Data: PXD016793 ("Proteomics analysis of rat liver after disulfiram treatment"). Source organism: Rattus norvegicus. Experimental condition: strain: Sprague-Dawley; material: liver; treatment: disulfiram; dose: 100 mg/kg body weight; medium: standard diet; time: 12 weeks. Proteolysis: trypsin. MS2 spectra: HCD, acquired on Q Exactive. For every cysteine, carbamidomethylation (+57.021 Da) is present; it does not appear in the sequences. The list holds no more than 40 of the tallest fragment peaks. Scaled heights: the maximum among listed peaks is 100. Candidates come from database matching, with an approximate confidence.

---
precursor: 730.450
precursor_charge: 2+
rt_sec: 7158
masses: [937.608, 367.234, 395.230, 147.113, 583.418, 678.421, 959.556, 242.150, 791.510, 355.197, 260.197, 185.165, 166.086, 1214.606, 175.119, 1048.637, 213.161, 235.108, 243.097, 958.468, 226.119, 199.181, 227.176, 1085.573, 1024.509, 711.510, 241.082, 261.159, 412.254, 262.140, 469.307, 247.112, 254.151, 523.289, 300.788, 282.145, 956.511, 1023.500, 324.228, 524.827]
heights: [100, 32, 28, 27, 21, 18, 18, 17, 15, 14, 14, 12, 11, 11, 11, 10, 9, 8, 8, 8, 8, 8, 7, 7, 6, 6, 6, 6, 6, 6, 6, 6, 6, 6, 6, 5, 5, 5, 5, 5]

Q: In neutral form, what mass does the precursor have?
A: 1458.885 Da, obtained as 2 × (m/z − 1.00728).

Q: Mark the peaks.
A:
937.608: y(8)
367.234: a(4)
395.230: b(4)
147.113: y(1)
583.418: y(5)
678.421: int(PEKPLL)
242.150: int(LQ)
355.197: int(PEK)
260.197: y(2)
1048.637: y(9)-NH3
226.119: int(QP)
199.181: int(LL-CO)
227.176: int(LL)
711.510: y(6)
412.254: int(GLLQ)
469.307: y(8)²⁺
254.151: a(3)
523.289: b(5)
282.145: b(3)
956.511: b(9)-H2O
324.228: int(PLL)
524.827: y(9)-NH3²⁺

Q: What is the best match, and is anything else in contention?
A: [Gln->pyro-Glu]-QGLLQPEKPLLLK [99%]

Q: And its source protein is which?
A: Cytochrome P450 3A9 (Cyp3a9, P51538), residues 480 to 492.